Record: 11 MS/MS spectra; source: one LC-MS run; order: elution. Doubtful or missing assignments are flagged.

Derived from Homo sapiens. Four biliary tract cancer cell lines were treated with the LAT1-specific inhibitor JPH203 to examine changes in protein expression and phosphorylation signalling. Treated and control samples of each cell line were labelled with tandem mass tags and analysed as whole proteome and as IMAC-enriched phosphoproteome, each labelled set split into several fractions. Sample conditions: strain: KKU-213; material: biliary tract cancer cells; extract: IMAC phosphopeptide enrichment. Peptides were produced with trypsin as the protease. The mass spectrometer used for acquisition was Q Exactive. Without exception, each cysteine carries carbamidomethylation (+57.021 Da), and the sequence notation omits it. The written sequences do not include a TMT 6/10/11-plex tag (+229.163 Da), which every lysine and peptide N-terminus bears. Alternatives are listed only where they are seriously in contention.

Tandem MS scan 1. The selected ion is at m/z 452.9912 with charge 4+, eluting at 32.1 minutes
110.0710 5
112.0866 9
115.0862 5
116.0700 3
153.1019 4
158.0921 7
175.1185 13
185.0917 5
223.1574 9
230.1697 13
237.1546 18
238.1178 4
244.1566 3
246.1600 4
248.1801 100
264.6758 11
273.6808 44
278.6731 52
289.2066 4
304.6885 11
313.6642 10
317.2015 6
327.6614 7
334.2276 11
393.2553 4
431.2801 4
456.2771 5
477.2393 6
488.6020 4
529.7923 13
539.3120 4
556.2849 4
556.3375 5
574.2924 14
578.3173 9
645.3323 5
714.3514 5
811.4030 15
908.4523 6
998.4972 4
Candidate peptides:
- ARSRTPPS[Phospho]APSQSR with an M+2 precursor, probability 80%
Assignments:
* 112.0866 = immonium R-NH3
* 158.0921 = y1-NH3
* 175.1185 = y1
* 230.1697 = tag ion
* 477.2393 = y4
* 556.2849 = y5-H2O
* 574.2924 = y5
* 645.3323 = y6
* 714.3514 = y7-H3PO4
* 811.4030 = y8-H3PO4
* 908.4523 = y9-H3PO4

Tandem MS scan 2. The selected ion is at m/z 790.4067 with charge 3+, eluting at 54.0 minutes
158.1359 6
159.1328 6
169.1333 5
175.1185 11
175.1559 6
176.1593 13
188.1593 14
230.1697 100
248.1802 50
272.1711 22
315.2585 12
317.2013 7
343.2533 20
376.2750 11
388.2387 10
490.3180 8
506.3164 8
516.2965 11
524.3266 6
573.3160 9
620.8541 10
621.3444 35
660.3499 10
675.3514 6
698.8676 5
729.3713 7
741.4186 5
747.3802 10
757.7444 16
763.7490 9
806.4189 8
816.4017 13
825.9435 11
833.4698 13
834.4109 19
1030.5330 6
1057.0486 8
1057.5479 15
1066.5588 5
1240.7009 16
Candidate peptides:
- SAQGSSSPVPSMVQKS[Phospho]PR with an M+1 precursor, probability 90%
- SAQGSSSPVPS[Phospho]MVQKSPR with an M+1 precursor, probability 10%
Modifications: phosphorylation on S16
Assignments for the leading candidate:
* 175.1185 = y1
* 230.1697 = tag ion
* 272.1711 = y2
* 317.2013 = b1
* 388.2387 = b2
* 516.2965 = b3
* 573.3160 = b4
* 620.8541 = y9-H3PO4^2
* 660.3499 = b5
* 729.3713 = b6-H2O
* 747.3802 = b6
* 806.4189 = a7
* 816.4017 = b7-H2O
* 834.4109 = b7
* 1030.5330 = b9
* 1240.7009 = y9-H3PO4

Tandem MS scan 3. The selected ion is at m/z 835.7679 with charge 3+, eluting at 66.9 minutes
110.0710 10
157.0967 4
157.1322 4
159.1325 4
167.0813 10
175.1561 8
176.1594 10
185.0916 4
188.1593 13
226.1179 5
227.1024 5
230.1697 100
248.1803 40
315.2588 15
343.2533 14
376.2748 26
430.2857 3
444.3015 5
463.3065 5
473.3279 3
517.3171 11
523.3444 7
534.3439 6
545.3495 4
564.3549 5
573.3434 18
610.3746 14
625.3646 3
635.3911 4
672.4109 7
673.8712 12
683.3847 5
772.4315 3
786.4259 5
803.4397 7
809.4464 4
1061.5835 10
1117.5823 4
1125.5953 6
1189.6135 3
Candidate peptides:
- ITEVSCKS[Phospho]PQPESFK with an M+1 precursor, probability 75%
- ITEVS[Phospho]CKSPQPESFK with an M+1 precursor, probability 20%
Assignments for the leading candidate:
* 230.1697 = tag ion
* 315.2588 = a1
* 343.2533 = b1
* 376.2748 = y1
* 444.3015 = b2
* 523.3444 = y2
* 545.3495 = a3
* 573.3434 = b3
* 610.3746 = y3
* 672.4109 = b4
* 1061.5835 = y7

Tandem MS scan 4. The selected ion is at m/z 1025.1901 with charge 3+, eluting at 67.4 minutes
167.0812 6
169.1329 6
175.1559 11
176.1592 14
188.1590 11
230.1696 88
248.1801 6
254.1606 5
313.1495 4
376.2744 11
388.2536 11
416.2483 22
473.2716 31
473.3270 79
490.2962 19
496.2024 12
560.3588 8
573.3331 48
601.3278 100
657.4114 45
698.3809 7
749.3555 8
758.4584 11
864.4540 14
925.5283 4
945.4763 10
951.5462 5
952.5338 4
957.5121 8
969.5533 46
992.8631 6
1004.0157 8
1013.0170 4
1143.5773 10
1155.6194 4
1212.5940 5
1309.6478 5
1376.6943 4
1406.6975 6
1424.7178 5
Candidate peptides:
- WGQPPS[Phospho]PTPVPRPPDADPNTPSPK, probability 75%
- WGQPPSPT[Phospho]PVPRPPDADPNTPSPK, probability 20%
Assignments for the leading candidate:
* 230.1696 = tag ion
* 254.1606 = int PR
* 313.1495 = int PNT
* 376.2744 = y1
* 388.2536 = a1
* 416.2483 = b1
* 473.2716 = b2
* 473.3270 = y2
* 496.2024 = int PPDAD
* 560.3588 = y3
* 573.3331 = a3
* 601.3278 = b3
* 657.4114 = y4
* 698.3809 = b4
* 758.4584 = y5
* 864.4540 = b6-H3PO4
* 951.5462 = y7-H2O
* 952.5338 = y7-NH3
* 957.5121 = y16^2
* 969.5533 = y7
* 1004.0157 = b17-H3PO4^2
* 1155.6194 = y9

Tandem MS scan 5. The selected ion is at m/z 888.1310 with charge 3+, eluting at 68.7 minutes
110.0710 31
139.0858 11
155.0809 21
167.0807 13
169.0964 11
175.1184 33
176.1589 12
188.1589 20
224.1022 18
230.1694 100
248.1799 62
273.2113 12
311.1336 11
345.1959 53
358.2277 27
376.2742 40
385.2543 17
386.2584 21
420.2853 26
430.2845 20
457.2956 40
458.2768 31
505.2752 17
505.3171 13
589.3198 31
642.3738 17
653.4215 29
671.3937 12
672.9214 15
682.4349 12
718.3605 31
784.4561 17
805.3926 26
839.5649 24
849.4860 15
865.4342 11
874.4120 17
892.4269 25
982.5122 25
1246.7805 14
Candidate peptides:
- DIMESSPGSSPPNLT[Phospho]PKPLR with an M+1 precursor, probability 90%
- DIMESSPGSS[Phospho]PPNLTPKPLR with an M+1 precursor, probability 5%
Modifications: phosphorylation on T15
Assignments for the leading candidate:
* 175.1184 = y1
* 230.1694 = tag ion
* 345.1959 = b1
* 385.2543 = y3
* 420.2853 = y5^2
* 430.2845 = a2
* 458.2768 = b2
* 589.3198 = b3
* 718.3605 = b4
* 805.3926 = b5
* 839.5649 = y5
* 874.4120 = b6-H2O
* 892.4269 = b6
* 1246.7805 = y9-H3PO4

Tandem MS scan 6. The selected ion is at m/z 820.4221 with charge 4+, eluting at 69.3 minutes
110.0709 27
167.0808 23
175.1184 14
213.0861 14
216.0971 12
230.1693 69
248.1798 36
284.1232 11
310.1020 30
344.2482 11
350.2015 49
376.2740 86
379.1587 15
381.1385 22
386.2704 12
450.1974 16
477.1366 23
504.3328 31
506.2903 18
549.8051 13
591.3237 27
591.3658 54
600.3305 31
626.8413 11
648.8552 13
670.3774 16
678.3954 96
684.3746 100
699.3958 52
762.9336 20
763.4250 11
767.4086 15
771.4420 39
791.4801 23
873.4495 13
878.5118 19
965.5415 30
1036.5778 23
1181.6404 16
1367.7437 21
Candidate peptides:
- RTPN[Deamidated]NVVSTPAPS[Phospho]PDASQLASSLSSQK, probability 90%
Modifications: deamidation on N4 and phosphorylation on S13
Assignments:
* 213.0861 = int PN[Deamidated]
* 216.0971 = int SQ
* 230.1693 = tag ion
* 284.1232 = int PDA
* 350.2015 = b4^2
* 376.2740 = y1
* 386.2704 = b1
* 477.1366 = int PS[Phospho]PD
* 504.3328 = y2
* 506.2903 = b7^2
* 549.8051 = b8^2
* 591.3237 = b9-H2O^2
* 591.3658 = y3
* 600.3305 = b9^2
* 648.8552 = b10^2
* 678.3954 = y4
* 684.3746 = b11^2
* 699.3958 = b4
* 767.4086 = b13-H3PO4^2
* 791.4801 = y5
* 873.4495 = b15-H3PO4^2
* 878.5118 = y6
* 965.5415 = y7
* 1036.5778 = y8
* 1181.6404 = b9-H2O
* 1367.7437 = b11

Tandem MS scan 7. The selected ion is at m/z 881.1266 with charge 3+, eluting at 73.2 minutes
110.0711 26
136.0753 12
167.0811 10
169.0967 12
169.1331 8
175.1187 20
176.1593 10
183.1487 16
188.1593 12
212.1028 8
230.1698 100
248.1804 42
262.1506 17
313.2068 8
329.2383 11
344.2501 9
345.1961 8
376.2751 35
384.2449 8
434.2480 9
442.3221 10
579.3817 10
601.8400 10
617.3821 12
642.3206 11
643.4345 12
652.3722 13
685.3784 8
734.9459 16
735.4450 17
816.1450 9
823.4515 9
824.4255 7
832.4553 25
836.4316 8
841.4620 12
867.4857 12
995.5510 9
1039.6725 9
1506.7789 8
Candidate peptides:
- VLHSSNPVPLYAPNLS[Phospho]PPADSR with an M+1 precursor, probability 80%
- VLHSSNPVPLY[Phospho]APNLSPPADSR with an M+1 precursor, probability 5%
Assignments for the leading candidate:
* 110.0711 = immonium H
* 136.0753 = immonium Y
* 175.1187 = y1
* 230.1698 = tag ion
* 262.1506 = y2
* 329.2383 = b1
* 434.2480 = b6^2
* 442.3221 = b2
* 579.3817 = b3
* 642.3206 = y6
* 824.4255 = y8-H3PO4
* 867.4857 = b6

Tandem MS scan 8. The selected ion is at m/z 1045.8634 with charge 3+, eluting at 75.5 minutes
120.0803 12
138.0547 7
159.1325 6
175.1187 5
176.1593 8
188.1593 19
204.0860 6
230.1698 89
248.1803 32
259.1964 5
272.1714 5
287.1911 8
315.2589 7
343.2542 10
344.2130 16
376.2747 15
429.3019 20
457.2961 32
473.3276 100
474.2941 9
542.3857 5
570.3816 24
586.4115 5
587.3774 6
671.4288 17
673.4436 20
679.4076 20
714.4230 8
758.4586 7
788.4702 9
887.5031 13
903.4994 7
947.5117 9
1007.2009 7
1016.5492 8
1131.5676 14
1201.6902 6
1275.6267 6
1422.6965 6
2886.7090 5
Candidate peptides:
- GGLLTSEEDSGFS[Phospho]TSPKDN[Deamidated]SLPK with an M+1 precursor, probability 90%
Modifications: phosphorylation on S13 and deamidation on N19
Assignments:
* 120.0803 = immonium F
* 230.1698 = tag ion
* 259.1964 = a1
* 287.1911 = b1
* 344.2130 = b2
* 376.2747 = y1
* 429.3019 = a3
* 457.2961 = b3
* 473.3276 = y2
* 542.3857 = a4
* 570.3816 = b4
* 586.4115 = y3
* 671.4288 = b5
* 673.4436 = y4
* 679.4076 = y8^2
* 758.4586 = b6
* 788.4702 = y5
* 887.5031 = b7
* 903.4994 = y6
* 1016.5492 = b8
* 1131.5676 = b9
* 1275.6267 = b11
* 1422.6965 = b12

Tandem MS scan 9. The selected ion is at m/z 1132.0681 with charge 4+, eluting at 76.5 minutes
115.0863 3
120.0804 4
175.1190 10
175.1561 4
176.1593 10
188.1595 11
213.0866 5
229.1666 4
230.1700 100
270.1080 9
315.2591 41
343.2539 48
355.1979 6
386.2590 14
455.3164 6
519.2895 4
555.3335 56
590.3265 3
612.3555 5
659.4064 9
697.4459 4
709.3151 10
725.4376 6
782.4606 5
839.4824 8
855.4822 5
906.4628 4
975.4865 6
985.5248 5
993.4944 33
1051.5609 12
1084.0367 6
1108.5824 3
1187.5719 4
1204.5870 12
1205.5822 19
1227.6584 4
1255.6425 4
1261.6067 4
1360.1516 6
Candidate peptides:
- LPN[Deamidated]GLGGPNGFPKPTPEEGPPELNRQS[Phospho]PNSSSAAASVASR with an M+1 precursor, probability 90%
Modifications: deamidation on N3 and phosphorylation on S27
Assignments:
* 120.0804 = immonium F
* 175.1190 = y1
* 213.0866 = int PN[Deamidated]
* 230.1700 = tag ion
* 270.1080 = int PN[Deamidated]G
* 315.2591 = a1
* 343.2539 = b1
* 455.3164 = int PK
* 519.2895 = y5
* 555.3335 = b3
* 590.3265 = y6
* 612.3555 = b4
* 659.4064 = int GFPK
* 697.4459 = a5
* 725.4376 = b5
* 782.4606 = b6
* 839.4824 = b7
* 906.4628 = y10
* 975.4865 = y11-H2O
* 993.4944 = y11
* 1187.5719 = y13-NH3
* 1204.5870 = y13
* 1205.5822 = y13 13C

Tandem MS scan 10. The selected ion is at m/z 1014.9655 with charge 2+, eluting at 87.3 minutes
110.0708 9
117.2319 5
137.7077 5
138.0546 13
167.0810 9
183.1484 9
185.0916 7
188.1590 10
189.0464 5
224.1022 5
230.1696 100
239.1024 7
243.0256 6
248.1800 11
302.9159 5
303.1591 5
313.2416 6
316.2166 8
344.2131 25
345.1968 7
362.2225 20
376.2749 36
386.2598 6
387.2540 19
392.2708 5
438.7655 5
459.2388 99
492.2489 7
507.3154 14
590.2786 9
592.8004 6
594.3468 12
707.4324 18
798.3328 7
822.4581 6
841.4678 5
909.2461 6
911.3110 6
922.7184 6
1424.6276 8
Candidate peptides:
- NN[Deamidated]MT[Phospho]ASMFDLSMK, probability 75%
- N[Deamidated]NMT[Phospho]ASMFDLSMK, probability 15%
Assignments for the leading candidate:
* 230.1696 = tag ion
* 316.2166 = a1
* 344.2131 = b1
* 376.2749 = y1
* 459.2388 = b2
* 507.3154 = y2
* 590.2786 = b3
* 594.3468 = y3
* 707.4324 = y4
* 822.4581 = y5
* 1424.6276 = b11-H3PO4

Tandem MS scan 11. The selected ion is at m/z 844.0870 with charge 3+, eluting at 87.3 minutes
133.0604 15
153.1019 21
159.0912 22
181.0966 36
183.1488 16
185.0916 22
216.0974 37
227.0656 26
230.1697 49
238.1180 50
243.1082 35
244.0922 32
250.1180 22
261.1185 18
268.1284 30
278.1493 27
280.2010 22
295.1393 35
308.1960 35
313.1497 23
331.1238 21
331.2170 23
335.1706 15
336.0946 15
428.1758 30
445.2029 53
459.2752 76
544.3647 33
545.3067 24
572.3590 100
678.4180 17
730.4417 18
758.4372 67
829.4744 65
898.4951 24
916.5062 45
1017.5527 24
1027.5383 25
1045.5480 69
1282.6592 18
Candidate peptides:
- TQLWASEPGT[Phospho]PPLPTSLPSQN, probability 75%
- TQLWASEPGTPPLPTS[Phospho]LPSQN, probability 10%
- TQLWASEPGTPPLPT[Phospho]SLPSQN, probability 10%
Assignments for the leading candidate:
* 133.0604 = y1
* 159.0912 = immonium W
* 185.0916 = int PS
* 216.0974 = int SQ
* 230.1697 = tag ion
* 243.1082 = y2-H2O
* 244.0922 = y2-NH3
* 261.1185 = y2
* 295.1393 = int PSQ-H2O
* 308.1960 = int PPL
* 313.1497 = int PSQ
* 331.1238 = y3-NH3
* 331.2170 = b1
* 336.0946 = int PGT[Phospho]
* 428.1758 = y4-NH3
* 445.2029 = y4
* 459.2752 = b2
* 544.3647 = a3
* 572.3590 = b3
* 730.4417 = a4
* 758.4372 = b4
* 829.4744 = b5
* 898.4951 = b6-H2O
* 916.5062 = b6
* 1017.5527 = a7
* 1027.5383 = b7-H2O
* 1045.5480 = b7
* 1282.6592 = b10-H3PO4